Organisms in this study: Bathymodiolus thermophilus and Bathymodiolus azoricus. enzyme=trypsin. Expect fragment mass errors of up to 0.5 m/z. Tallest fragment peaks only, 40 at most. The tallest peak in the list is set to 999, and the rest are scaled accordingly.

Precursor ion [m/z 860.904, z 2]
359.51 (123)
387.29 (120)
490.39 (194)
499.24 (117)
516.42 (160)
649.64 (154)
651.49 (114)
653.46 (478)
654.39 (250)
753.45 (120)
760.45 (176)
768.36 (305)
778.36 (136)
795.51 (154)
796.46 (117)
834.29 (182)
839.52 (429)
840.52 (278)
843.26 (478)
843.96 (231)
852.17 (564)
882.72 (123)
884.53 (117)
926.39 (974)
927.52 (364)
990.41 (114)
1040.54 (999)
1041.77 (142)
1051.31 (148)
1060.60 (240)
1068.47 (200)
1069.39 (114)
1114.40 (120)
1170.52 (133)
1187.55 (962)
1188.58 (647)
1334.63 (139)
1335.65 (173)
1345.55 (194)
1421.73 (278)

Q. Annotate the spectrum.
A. 359.51 y3, 387.29 b4, 490.39 y4, 516.42 b5-H2O, 653.46 y5, 654.39 y5 isotope, 768.36 y6, 778.36 b7-NH3, 795.51 b7, 839.52 y7, 840.52 y7 isotope, 852.17 precursor-H2O^2+, 926.39 y8, 927.52 y8 isotope, 1040.54 y9, 1068.47 b10, 1069.39 b10 isotope, 1170.52 y10-NH3, 1187.55 y10, 1188.58 y10 isotope, 1334.63 y11, 1345.55 b12-NH3, 1421.73 y12

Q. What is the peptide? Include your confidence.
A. LGESFFNSADYMAIR
Est. probability: 0.99
Next best: none